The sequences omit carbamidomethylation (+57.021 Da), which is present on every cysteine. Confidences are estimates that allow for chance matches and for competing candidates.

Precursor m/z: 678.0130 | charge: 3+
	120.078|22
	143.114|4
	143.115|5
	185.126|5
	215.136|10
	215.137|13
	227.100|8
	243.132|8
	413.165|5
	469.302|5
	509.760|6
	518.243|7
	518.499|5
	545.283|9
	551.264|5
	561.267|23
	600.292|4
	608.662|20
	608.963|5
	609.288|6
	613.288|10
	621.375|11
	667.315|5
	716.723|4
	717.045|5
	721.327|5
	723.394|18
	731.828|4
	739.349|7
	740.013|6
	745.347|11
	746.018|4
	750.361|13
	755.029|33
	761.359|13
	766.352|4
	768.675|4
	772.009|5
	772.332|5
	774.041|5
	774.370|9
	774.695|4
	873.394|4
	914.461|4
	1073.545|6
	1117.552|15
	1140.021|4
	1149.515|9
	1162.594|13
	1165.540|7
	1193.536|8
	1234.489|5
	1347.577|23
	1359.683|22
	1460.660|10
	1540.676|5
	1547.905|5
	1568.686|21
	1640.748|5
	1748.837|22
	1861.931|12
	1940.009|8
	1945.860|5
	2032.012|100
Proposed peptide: GLIGDSPVSISELESHILK + a calcium ion in place of two protons (+37.947 Da) (site open)
Estimated confidence: 35%
Fragment ions: 1748.837 (y16) | 1861.931 (y17) | 1193.536 (b12) | 1165.540 (a12)

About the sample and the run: The sample was taken from Cuniculiplasma divulgatum. Experimental condition: strain: S5 (JCM 30642T); material: cells; medium: modified DSMZ medium 88. Proteolytic enzyme: trypsin.